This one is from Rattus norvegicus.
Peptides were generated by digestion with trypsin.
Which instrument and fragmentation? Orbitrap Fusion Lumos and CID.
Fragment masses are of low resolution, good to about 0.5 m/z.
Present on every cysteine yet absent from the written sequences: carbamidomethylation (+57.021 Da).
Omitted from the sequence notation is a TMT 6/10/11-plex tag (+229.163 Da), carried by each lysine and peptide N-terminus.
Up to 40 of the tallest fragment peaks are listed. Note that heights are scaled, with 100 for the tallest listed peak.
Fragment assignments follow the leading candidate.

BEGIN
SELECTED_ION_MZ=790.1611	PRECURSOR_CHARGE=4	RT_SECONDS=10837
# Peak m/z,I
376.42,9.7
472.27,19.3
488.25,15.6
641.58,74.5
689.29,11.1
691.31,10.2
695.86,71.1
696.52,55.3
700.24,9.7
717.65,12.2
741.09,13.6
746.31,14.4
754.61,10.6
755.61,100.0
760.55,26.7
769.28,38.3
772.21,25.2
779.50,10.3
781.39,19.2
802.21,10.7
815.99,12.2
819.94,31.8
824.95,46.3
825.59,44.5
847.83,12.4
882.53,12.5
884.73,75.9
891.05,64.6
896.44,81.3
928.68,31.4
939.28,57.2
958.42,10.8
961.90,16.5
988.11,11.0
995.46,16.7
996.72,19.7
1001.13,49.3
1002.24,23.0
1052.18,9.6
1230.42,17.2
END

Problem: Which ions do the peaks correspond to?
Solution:
- 488.25: y4
- 695.86: y11²⁺
- 760.55: y12²⁺ +E
- 824.95: y13²⁺ +E
- 882.53: y14²⁺ +D
- 996.72: y16²⁺ +DL
- 1230.42: y20²⁺
- 896.44: y22³⁺ +AR
- 472.27: b2 +LE
- 641.58: b9²⁺
- 755.61: b11²⁺ +LD
- 819.94: b12²⁺ +E
- 884.73: b13²⁺ +E
- 691.31: b15³⁺ +FR
- 772.21: b17³⁺ +EN
- 847.83: b19³⁺ +NI
- 891.05: b20³⁺ +E
- 928.68: b21³⁺ +I
- 995.46: b23³⁺ +VT
- 815.99: y13-H2O²⁺
- 779.50: b5-NH3
- 939.28: y15²⁺ or y23³⁺
- 958.42: y8 or b14²⁺

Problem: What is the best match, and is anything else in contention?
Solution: LEARPELQDLDEEFRENNIEIVTR (99%)

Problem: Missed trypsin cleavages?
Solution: Yes, 1; the enzyme did not cut after R15.

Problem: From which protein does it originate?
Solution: WASH complex subunit 5 (Washc5, A0A8I6AFP0), residues 71 to 94.

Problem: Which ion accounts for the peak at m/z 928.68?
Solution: That peak, m/z 928.68, is b21³⁺: the first 21 residues (LEARPELQDLDEEFRENNIEI), charge 3+.